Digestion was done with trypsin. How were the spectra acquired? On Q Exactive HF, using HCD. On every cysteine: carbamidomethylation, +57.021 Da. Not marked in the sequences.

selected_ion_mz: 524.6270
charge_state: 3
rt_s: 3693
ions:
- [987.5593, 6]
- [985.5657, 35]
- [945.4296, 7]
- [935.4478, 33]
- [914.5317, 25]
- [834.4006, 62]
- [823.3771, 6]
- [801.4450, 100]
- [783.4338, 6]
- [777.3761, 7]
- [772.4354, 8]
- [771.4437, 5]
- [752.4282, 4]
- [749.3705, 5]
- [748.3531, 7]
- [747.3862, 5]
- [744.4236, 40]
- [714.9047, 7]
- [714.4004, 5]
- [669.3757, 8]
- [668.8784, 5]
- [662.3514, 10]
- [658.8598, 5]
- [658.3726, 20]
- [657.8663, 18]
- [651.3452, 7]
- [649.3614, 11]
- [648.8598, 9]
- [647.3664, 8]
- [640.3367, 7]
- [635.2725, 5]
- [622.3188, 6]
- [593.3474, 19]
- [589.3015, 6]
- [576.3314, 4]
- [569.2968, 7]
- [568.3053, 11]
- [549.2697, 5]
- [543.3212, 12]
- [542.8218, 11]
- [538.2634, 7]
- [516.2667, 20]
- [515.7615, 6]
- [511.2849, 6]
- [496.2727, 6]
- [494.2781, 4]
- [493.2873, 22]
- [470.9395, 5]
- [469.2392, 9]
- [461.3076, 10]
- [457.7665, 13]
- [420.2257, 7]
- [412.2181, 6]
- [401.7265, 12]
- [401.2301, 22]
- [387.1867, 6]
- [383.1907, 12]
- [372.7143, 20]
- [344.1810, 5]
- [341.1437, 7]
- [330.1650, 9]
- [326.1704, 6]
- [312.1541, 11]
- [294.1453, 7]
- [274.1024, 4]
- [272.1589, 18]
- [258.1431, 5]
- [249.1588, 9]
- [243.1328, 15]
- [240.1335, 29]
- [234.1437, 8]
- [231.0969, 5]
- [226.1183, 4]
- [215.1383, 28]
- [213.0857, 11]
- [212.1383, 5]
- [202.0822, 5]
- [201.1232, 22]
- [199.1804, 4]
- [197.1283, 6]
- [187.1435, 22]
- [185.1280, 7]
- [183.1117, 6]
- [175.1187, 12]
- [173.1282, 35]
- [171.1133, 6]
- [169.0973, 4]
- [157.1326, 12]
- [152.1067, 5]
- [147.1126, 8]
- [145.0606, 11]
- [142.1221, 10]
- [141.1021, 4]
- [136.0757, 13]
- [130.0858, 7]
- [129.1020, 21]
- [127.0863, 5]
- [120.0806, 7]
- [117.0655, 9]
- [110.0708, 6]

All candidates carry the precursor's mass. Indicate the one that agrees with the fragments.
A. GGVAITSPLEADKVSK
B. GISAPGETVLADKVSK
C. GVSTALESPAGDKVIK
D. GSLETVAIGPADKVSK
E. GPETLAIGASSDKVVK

Answer: D
How many b and y ions match? 5 for A, 8 for B, 3 for C, 20 for D and 3 for E.

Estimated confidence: 0.99
Explained peaks: {"a2": 117.07, "y1-18": 129.10, "y1-17": 130.09, "b2": 145.06, "y1": 147.11, "internal-GPA": 226.12, "y2": 234.14, "b3-18": 240.13, "b3": 258.14, "internal-TVA": 272.16, "internal-SLE-18": 312.15, "internal-LET-18": 326.17, "internal-SLE": 330.17, "internal-GPAD": 341.14, "internal-LET": 344.18, "y7^2": 372.71, "b4": 387.19, "y8^2": 401.23, "internal-PADK": 412.22, "y9^2": 457.77, "y4": 461.31, "y10^2": 493.29, "internal-PADKV": 511.28, "y11^2": 542.82, "y11^2 13C": 543.32, "b6-18": 569.30, "y5": 576.33, "y12^2": 593.35, "b7-18": 640.34, "y6": 647.37, "y13-18^2": 648.86, "y13-17^2": 649.36, "y13^2": 657.87, "y13^2 13C": 658.37, "y14^2": 714.40, "y14^2 13C": 714.90, "y7": 744.42, "y8-18": 783.43, "y8": 801.45, "y9": 914.53, "y10": 985.57}